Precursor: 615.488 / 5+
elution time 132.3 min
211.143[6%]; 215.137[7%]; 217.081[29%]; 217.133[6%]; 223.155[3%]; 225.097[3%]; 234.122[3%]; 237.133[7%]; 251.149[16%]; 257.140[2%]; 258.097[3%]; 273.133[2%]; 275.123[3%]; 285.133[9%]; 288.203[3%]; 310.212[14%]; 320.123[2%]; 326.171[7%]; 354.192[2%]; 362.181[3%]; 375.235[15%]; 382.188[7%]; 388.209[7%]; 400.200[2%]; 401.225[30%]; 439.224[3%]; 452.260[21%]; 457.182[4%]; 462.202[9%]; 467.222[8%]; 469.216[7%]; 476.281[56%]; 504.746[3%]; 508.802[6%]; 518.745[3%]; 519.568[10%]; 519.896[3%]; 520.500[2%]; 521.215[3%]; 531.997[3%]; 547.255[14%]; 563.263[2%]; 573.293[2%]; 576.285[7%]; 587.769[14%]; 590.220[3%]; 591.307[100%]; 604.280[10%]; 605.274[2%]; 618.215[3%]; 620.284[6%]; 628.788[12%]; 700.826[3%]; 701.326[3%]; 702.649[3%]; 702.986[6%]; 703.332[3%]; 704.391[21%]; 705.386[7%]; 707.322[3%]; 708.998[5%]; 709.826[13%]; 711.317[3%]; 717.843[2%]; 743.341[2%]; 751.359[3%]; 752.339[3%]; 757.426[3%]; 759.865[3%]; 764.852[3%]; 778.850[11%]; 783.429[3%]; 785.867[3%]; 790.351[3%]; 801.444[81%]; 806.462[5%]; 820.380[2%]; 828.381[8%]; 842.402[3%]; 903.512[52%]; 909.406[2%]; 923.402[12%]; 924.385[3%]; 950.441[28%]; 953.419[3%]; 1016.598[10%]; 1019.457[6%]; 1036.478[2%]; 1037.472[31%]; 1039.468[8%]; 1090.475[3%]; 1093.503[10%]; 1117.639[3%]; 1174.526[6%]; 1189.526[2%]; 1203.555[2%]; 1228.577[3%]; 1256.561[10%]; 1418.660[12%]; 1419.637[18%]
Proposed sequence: SEIHHFGDIGYYHVPFHSC(+45.99)PIDTSIR
Conf.: high, 99%
PTMs: methylthio (MMTS) blocking on C19
Molecular formula: C139H197N37O39S2
Share of listed intensity explained: 74%
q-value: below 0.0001
Source protein: Alpha-1,2 mannosyltransferase KTR1 (KTR1, P27810)
Precursor neutral mass: 3072.404 Da
Residues the ladder does not order: S1-E2, I3-H4, G7-D8, P15-F16, I25-R26
Matched peaks: 288.203 = y2+, 375.235 = y3+, 476.281 = y4+, 591.307 = y5+, 704.391 = y6+, 801.444 = y7+, 401.225 = y7++, 950.441 = y8+, 1037.472 = y9+, 1174.526 = y10+, 587.769 = y10++, 1418.660 = y12+, 709.826 = y12++, 1019.457 = y17++, 217.081 = b2+, 467.222 = b4+, 604.280 = b5+, 751.359 = b6+, 923.402 = b8+, 462.202 = b8++, 1036.478 = b9+, 518.745 = b9++, 1093.503 = b10+, 547.255 = b10++, 1256.561 = b11+, 628.788 = b11++, 1419.637 = b12+, 778.850 = b13++, 519.568 = b13+++, 828.381 = b14++, 573.293 = y5-H2O+, 783.429 = y7-H2O+, 700.826 = y12-H2O++, 790.351 = b7-H2O+, 576.285 = a5+, 1228.577 = a11+, 211.143 = int. PI, 223.155 = int. IH-CO, 225.097 = int. HS, 237.133 = int. HV, 251.149 = int. IH, 257.140 = int. HF-CO, 275.123 = int. HH, 285.133 = int. HF, 320.123 = int. FGD, 326.171 = int. PID, 382.188 = int. PFH, 388.209 = int. IHH, 457.182 = int. HFGD, 469.216 = int. PFHS, 521.215 = int. GYYH, 563.263 = int. YYHV, 618.215 = int. PFHSC(+45.99), 701.326 = y12-H2O++ isotope
Likely interfering peptide: ITLPSLSALSTK (2+), giving 215.137 = b2+, 806.462 = y8+, 903.512 = y9+, 1016.598 = y10+, 1117.639 = y11+

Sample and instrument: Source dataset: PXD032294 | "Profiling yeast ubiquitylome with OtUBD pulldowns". Material from Saccharomyces cerevisiae was analysed. Sample details: material: whole cell lysate, affinity pulldown eluate; medium: YPD; time: mid-exponential phase. For digestion, trypsin was used. Analysis was carried out on Q Exactive.